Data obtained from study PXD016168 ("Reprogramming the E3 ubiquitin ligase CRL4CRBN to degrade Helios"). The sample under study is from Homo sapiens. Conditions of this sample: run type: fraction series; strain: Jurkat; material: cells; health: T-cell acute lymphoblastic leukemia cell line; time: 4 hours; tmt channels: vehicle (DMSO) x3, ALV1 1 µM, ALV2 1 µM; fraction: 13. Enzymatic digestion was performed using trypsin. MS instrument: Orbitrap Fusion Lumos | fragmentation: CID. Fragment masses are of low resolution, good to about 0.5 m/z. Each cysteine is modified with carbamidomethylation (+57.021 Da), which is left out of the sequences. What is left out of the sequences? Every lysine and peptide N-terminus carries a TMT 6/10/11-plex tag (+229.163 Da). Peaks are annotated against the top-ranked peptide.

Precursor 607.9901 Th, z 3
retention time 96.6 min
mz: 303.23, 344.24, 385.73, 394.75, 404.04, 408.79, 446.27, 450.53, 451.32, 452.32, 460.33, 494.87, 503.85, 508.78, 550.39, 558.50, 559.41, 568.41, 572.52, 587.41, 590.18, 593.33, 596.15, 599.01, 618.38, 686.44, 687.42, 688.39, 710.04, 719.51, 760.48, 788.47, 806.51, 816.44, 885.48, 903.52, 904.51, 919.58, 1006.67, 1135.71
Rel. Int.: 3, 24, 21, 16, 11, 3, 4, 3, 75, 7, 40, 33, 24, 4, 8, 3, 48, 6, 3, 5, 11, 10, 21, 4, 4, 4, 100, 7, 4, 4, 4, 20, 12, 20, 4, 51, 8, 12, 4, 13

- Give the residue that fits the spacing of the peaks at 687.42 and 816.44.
  Measured gap 129.02 versus residue mass 129.04: a match to glutamate (E).

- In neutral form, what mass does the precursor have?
  1820.948 Da, from (m/z − 1.00728) × 3.

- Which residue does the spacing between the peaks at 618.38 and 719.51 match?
  Observed 101.13, residue mass 101.05, matched to threonine (T).

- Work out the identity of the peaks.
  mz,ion
590.18,y4
687.42,y5
344.24,y5(2+)
816.44,y6
408.79,y6(2+)
903.52,y7
508.78,y8(2+)
618.38,b4
719.51,b5
806.51,b6
919.58,b7
460.33,b7(2+)
1006.67,b8
503.85,b8(2+)
1135.71,b9
568.41,b9(2+)
710.04,b11(2+)
760.48,b12(2+)
885.48,y7-H2O
788.47,b6-H2O
451.32,b7-H2O(2+)
494.87,b8-H2O(2+)
559.41,b9-H2O(2+)
688.39,y5 13C
904.51,y7 13C

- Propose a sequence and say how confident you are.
  TSVTTSISEPWTQR 0.99

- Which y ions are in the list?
  y4, y5, y6, y7 and y8.

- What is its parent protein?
  A-kinase anchor protein 11 (AKAP11, Q9UKA4), residues 266 to 279.

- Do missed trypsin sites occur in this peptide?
  Zero.